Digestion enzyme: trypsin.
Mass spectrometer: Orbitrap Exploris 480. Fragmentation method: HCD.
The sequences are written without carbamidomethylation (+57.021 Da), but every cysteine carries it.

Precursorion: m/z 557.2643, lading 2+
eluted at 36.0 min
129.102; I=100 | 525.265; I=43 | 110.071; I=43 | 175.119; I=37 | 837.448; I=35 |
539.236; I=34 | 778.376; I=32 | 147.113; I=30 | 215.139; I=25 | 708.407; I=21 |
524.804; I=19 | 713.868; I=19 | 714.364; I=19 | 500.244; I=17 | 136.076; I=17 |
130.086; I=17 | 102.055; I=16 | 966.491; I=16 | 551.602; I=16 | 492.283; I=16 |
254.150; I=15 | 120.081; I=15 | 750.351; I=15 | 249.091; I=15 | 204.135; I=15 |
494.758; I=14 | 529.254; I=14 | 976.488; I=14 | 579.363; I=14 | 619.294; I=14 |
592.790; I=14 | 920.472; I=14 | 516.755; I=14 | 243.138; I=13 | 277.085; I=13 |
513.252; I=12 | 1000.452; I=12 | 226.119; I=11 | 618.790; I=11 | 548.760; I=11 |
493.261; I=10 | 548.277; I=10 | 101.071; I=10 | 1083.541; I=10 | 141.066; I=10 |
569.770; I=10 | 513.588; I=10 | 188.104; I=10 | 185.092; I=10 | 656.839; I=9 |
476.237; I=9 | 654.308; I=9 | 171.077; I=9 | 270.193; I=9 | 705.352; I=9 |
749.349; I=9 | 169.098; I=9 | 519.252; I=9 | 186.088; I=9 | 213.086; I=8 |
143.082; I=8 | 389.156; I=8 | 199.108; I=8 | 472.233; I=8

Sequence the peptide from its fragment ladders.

Converting the precursor at m/z 557.2643 (2+) to neutral mass gives 1112.514 Da.

y series, read from the C-terminus, beginning at water plus a proton (19.018):
y1 175.119: +156.101 = R
y ion 579.363: +404.244 = a gap, left open
y ion 708.407: +129.044 = E
y ion 837.448: +129.041 = E
y ion 966.491: +129.043 = E
Last y ion to MH+: 147.03 = M(+15.99)

From these steps alone: M[Oxidation]EEE<404.244>R.

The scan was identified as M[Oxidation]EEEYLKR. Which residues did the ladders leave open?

404.244 Da is YLK, whose residues add up to 404.242.
Whole peptide: calculated 1112.517 Da, measured 1112.514.

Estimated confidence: 99%
Marked peaks:
- 102.06: immonium E
- 136.08: immonium Y
- 175.12: y1
- 213.09: b2-CH4SO
- 249.09: a2
- 277.09: b2
- 525.27: prec-CH4SO++
- 579.36: y4
- 708.41: y5
- 837.45: y6
- 966.49: y7